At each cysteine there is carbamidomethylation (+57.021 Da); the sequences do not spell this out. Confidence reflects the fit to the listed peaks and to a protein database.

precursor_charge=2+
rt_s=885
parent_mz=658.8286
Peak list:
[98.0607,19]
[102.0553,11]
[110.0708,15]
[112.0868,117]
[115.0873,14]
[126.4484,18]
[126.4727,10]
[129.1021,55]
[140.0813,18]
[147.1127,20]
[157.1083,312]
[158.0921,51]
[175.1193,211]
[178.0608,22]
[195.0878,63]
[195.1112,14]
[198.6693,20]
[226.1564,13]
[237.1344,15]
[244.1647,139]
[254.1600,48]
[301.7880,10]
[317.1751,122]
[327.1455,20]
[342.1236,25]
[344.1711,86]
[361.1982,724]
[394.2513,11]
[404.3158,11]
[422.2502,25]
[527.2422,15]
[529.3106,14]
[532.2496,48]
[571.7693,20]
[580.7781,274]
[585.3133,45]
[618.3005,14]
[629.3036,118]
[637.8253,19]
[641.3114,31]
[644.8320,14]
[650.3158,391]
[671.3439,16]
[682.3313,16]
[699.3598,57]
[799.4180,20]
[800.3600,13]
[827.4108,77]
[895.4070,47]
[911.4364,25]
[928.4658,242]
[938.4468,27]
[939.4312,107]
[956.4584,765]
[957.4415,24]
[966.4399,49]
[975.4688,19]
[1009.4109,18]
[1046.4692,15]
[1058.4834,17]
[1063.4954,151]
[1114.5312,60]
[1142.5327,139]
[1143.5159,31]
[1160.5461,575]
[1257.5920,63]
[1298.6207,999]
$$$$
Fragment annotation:
175.1193: y1
361.1982: y2
618.3005: y4
895.4070: y6
966.4399: y7
1063.4954: y8
532.2496: y8(2+)
1160.5461: y9
580.7781: y9(2+)
254.1600: b2
422.2502: b4
585.3133: b5
699.3598: b6
827.4108: b7
956.4584: b8
1142.5327: b9
571.7693: b9(2+)
157.1083: y1-H2O
158.0921: y1-NH3
344.1711: y2-NH3
1046.4692: y8-NH3
1143.5159: y9-NH3
237.1344: b2-NH3
682.3313: b6-NH3
938.4468: b8-H2O
939.4312: b8-NH3
799.4180: a7
928.4658: a8
650.3158: precursor-NH3(2+)
195.1112: int. PP
102.0553: immonium E
112.0868: immonium R-NH3
Putative IDs:
1) RPPAYNQEWR - 99%
Chemical formula: C59H85N19O16
Mass error: +0.4 ppm
Cleavages seen: 9 of 9
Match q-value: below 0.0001
Protein match: Phospholipase (SMACR_01204, A0A8S8ZX26)
Position in protein: 138-147
Species: Sordaria macrospora
Order not fixed by the main ion series: none

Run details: The biological material was derived from Sordaria macrospora. Experimental condition: strain: R19027 (wild type); genotype: wild type; genome: PRJNA391581; material: mycelium; time: 7 days; medium: BMM liquid medium; method: trypsin digestion, pH 8. Protease used: trypsin.